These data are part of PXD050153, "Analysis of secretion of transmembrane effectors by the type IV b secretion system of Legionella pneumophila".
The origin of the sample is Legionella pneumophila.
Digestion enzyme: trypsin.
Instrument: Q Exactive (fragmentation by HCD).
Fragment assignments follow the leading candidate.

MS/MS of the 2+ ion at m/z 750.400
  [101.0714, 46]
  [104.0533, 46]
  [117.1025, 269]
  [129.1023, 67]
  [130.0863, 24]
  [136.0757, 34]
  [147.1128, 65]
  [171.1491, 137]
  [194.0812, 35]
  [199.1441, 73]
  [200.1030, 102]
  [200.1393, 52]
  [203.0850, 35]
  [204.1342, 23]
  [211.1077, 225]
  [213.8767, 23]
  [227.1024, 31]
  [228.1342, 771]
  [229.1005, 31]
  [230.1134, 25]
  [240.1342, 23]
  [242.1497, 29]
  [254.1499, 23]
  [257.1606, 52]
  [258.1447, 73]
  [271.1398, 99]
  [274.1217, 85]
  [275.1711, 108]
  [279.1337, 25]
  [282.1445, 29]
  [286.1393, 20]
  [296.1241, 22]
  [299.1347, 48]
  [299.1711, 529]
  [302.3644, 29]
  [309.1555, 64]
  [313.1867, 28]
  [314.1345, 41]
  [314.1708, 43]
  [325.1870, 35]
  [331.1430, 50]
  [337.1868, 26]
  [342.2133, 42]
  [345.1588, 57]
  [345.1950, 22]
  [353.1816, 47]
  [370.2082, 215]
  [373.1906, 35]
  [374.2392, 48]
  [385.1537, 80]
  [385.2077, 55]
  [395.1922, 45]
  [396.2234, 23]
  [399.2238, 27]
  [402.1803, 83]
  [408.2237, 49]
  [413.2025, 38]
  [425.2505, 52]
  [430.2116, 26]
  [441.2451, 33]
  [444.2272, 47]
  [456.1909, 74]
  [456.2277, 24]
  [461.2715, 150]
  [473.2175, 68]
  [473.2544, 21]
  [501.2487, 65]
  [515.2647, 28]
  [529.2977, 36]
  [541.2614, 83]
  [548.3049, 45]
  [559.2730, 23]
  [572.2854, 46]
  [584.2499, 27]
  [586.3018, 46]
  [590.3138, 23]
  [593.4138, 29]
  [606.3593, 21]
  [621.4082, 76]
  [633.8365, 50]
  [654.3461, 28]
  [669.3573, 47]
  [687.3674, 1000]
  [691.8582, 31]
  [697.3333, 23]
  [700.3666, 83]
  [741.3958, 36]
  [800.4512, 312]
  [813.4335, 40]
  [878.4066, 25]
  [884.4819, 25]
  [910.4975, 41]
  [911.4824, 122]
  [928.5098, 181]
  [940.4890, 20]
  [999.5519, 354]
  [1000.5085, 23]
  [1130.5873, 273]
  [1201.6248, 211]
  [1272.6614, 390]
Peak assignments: 147.1128 (y(1)), 275.1711 (y(2)), 374.2392 (y(3)), 461.2715 (y(4)), 590.3138 (y(5)), 687.3674 (y(6)), 800.4512 (y(7)), 928.5098 (y(8)), 999.5519 (y(9)), 1130.5873 (y(10)), 1201.6248 (y(11)), 1272.6614 (y(12)), 228.1342 (b(2)), 299.1711 (b(3)), 370.2082 (b(4)), 501.2487 (b(5)), 572.2854 (b(6)), 813.4335 (b(8)), 129.1023 (y(1)-H2O), 130.0863 (y(1)-NH3), 257.1606 (y(2)-H2O), 258.1447 (y(2)-NH3), 669.3573 (y(6)-H2O), 911.4824 (y(8)-NH3), 691.8582 (y(13)-H2O^2), 211.1077 (b(2)-NH3), 282.1445 (b(3)-NH3), 353.1816 (b(4)-NH3), 200.1393 (a(2)), 342.2133 (a(4)), 473.2544 (a(5)), 741.3958 (precursor-H2O^2), 200.1030 (int(QA)), 203.0850 (int(AM)), 227.1024 (int(PE)), 242.1497 (int(QL)), 271.1398 (int(QAA)), 274.1217 (int(AAM)), 296.1241 (int(PES-H2O)), 313.1867 (int(AQL)), 314.1345 (int(PES)), 331.1430 (int(MAQ)), 345.1588 (int(AAMA)), 402.1803 (int(QAAM)), 413.2025 (int(PESV)), 444.2272 (int(MAQL)), 541.2614 (int(PESVQ)), 101.0714 (imm(Q)), 104.0533 (imm(M))
Shortlist:
* VQAAMAQLPESVQK	99%
Mods: none
Elemental formula: C64H110N18O21S
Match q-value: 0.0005
Observed mass: 1498.785 Da
Order not shown by the fragments: V1-Q2